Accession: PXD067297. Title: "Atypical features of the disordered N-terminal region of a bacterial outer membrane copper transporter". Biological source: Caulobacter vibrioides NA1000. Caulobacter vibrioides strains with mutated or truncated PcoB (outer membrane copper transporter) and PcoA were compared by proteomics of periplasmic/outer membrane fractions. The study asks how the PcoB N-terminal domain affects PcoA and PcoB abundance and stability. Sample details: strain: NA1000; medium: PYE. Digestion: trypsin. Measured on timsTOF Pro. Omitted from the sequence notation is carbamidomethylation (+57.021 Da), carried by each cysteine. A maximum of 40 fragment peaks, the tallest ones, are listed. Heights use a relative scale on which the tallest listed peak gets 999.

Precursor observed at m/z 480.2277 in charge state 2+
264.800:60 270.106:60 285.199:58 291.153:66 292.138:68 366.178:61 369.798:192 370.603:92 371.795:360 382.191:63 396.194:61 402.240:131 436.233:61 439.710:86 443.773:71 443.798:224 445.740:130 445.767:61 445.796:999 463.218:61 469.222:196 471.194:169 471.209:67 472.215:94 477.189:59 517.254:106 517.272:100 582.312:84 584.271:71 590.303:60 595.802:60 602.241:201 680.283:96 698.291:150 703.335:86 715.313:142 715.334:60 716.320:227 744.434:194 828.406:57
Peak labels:
471.19	y4+
602.24	y5+
715.31	y6+
828.41	y7+
698.29	y6-NH3+
Top candidate: MLLMHSNN 90%
Modified residues: none
Error: +4.6 ppm
Share of listed intensity explained: 14%
Bond coverage: 4 of 7
From protein: Elongation factor G (fusA, B8H414)
Protein positions: 355-362
Protein's organism: Caulobacter vibrioides
Observed mass: 958.441 Da
Stretches of unproven order: H5-N8